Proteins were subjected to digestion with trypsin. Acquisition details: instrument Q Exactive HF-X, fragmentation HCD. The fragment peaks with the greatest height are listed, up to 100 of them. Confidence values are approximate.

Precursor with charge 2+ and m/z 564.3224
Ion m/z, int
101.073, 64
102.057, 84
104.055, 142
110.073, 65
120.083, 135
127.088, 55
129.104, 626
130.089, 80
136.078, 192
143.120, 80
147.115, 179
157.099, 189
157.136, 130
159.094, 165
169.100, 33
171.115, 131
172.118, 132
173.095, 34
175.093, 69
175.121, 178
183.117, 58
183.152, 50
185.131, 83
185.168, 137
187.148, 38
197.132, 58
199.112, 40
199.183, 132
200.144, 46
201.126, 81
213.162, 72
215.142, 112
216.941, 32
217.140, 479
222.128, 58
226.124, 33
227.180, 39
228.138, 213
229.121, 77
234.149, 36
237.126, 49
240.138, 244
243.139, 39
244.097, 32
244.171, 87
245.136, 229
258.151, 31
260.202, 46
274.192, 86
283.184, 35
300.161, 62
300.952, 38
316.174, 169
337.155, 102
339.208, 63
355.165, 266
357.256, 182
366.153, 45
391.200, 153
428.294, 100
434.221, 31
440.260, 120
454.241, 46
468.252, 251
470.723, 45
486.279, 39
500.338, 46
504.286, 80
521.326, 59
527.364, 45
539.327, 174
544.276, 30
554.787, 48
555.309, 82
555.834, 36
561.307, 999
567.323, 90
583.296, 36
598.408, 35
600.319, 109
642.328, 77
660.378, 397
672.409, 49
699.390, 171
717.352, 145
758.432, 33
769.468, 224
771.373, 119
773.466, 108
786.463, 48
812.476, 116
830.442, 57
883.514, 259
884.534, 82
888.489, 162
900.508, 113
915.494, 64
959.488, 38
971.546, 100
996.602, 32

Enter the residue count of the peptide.
It contains 12 residues.

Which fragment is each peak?
104.055: immonium M, 129.104: a2, 130.089: y1-NH3, 147.115: y1, 157.099: b2, 200.144: a3, 228.138: b3, 260.202: y2, 339.208: internal AVAP, 357.256: y3, 428.294: y4, 486.279: y10++, 527.364: y5, 598.408: y6, 769.468: y8, 900.508: y9, 971.546: y10

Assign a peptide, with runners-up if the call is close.
GVAMGNAVAPLK (confidence 99%)